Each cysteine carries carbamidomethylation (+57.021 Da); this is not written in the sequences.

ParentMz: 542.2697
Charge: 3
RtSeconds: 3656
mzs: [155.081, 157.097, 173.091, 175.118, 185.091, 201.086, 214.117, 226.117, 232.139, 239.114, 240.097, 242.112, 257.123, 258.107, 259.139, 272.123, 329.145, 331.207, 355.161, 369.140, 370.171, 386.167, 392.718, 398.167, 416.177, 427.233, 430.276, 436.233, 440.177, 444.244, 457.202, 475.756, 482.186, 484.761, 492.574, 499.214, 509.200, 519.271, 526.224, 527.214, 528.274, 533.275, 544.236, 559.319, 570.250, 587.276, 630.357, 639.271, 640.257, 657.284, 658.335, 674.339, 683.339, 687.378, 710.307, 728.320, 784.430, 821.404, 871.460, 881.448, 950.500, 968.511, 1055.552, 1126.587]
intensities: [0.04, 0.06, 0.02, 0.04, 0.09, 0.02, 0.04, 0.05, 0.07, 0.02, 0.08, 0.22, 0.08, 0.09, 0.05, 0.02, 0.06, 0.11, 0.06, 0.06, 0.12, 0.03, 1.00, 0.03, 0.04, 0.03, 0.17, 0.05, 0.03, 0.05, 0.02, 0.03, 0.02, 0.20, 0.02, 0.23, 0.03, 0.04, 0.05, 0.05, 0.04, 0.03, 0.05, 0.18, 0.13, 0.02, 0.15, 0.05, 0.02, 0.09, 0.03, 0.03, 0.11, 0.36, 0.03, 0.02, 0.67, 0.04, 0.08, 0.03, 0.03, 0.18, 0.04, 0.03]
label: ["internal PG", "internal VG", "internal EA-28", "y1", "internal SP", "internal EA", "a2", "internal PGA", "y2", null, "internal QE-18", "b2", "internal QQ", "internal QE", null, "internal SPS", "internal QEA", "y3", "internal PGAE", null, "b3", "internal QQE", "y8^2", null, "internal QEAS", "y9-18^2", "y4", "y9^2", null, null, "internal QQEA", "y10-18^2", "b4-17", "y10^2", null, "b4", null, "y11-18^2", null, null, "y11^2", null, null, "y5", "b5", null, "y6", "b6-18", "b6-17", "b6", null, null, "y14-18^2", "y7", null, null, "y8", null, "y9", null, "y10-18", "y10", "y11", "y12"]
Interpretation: [+42.0106]-AQQEASPSPGAEVVGR
Certainty: confident
Could also be: -
Modifications: acetylation on the N-terminus | Molecular formula: C67H109N21O26 | Calculated monoisotopic mass: 1623.7853 Da | Mass error: +1.2 ppm | Stretches of unproven order: A1-Q2

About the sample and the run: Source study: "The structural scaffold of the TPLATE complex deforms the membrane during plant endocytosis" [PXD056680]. organism=Arabidopsis thaliana. The digest was prepared with trypsin.